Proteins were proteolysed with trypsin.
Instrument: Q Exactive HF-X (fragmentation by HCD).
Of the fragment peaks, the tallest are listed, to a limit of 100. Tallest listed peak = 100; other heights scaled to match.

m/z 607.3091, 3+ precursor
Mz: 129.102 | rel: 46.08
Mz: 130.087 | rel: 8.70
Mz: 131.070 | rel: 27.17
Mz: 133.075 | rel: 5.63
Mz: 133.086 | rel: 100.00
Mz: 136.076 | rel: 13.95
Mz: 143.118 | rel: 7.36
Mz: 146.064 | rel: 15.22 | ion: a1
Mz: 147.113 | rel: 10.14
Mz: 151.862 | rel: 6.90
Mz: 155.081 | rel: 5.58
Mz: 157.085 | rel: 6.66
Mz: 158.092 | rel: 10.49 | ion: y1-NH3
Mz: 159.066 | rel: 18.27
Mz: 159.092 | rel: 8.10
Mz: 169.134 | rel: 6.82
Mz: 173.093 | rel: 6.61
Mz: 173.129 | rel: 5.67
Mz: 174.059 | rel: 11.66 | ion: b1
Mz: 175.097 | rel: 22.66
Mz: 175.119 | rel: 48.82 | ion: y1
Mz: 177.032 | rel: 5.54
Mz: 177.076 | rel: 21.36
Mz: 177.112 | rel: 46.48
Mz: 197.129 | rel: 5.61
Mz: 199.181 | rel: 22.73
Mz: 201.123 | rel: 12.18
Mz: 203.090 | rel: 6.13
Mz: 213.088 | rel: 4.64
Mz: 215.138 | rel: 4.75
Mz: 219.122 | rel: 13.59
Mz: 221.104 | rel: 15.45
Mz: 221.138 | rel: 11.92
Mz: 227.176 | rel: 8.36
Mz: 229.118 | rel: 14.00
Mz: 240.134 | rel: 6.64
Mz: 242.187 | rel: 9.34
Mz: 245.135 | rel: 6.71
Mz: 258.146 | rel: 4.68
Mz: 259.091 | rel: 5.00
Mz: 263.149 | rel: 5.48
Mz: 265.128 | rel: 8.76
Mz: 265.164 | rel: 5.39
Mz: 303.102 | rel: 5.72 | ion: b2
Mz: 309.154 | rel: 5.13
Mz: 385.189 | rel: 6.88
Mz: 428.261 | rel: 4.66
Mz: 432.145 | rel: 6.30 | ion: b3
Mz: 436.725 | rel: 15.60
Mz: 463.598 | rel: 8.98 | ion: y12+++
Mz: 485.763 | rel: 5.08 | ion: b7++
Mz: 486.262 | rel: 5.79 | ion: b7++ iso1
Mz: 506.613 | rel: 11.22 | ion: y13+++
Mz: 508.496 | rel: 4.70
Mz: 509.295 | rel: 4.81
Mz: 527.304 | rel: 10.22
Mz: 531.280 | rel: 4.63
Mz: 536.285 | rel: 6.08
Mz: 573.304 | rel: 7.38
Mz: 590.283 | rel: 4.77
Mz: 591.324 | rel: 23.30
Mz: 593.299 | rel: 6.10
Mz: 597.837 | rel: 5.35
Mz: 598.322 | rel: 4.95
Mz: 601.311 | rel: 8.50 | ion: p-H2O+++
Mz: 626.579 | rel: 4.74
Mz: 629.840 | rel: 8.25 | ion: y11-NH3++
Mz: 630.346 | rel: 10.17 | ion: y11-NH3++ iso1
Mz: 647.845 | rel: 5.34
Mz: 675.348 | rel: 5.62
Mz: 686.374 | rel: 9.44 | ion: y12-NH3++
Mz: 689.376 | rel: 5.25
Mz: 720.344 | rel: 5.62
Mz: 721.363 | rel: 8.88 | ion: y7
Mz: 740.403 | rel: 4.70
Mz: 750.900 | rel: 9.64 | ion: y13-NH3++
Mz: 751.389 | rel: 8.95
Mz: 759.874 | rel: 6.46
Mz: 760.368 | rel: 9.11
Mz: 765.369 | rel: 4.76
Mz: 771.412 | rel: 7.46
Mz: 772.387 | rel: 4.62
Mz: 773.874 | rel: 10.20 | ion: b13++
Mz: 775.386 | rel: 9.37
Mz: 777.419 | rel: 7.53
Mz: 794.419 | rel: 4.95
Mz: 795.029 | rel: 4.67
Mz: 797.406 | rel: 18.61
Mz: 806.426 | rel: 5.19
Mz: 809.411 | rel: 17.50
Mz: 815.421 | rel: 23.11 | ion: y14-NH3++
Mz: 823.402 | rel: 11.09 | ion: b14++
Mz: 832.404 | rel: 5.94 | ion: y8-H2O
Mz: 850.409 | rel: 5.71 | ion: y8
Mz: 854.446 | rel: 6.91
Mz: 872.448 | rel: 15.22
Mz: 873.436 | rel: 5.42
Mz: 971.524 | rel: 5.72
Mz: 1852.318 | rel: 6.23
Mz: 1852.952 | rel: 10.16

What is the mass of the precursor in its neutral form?
1818.905 Da, which is the difference m/z − 1.00728 multiplied by 3.

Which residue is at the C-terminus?
R (arginine).

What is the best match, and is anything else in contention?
{"(ac)-MEELLRRELGCSSVR": "99%"}